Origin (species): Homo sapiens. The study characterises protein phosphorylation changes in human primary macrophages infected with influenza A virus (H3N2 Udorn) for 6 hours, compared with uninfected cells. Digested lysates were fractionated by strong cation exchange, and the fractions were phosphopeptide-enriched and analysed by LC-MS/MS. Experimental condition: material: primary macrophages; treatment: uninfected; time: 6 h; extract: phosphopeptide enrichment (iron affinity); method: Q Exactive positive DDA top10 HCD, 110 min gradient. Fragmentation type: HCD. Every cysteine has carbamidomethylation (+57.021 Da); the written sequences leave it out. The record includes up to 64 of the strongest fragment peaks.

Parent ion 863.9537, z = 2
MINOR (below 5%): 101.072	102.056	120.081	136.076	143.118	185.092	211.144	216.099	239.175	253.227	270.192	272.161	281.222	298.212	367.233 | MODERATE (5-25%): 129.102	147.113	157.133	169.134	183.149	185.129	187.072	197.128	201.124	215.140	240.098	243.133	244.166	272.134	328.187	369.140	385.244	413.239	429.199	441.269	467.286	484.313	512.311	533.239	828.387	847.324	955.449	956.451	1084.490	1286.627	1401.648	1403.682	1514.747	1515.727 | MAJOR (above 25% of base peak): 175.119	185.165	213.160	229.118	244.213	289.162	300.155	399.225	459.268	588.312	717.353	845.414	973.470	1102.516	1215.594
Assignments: immonium Q at 101.072; immonium E at 102.056; AL-CO internal at 157.133; y1+ at 175.119; AL internal at 185.129; a2+ at 185.165; DA internal at 187.072; LD-CO internal at 201.124; b2+ at 213.160; LE-CO internal at 215.140; LD internal at 229.118; LE internal at 243.133; y2-NH3+ at 272.134; y2+ at 289.162; LDA internal at 300.155; VLD internal at 328.187; VLDA internal at 399.225; LDAL internal at 413.239; DALE internal at 429.199; b4+ at 441.269; y4+ at 459.268; a5+ at 484.313; b5+ at 512.311; y5+ at 588.312; y6+ at 717.353; y7-NH3+ at 828.387; y7+ at 845.414; y8-H2O+ at 955.449; y8-NH3+ at 956.451; y8+ at 973.470; y9-H2O+ at 1084.490; y9+ at 1102.516; y10+ at 1215.594; y11+ at 1286.627; y12+ at 1401.648; y13+ at 1514.747
Best match: IVLDALEQQEEGINR 99%
Chemical formula: C73H123N21O27 | Monoisotopic mass: 1725.8897 Da | Precursor mass error: +1.8 ppm | Taxon: Homo sapiens | Neutral mass: 1725.893 Da | Order not shown by the fragments: I1-V2, G12-I13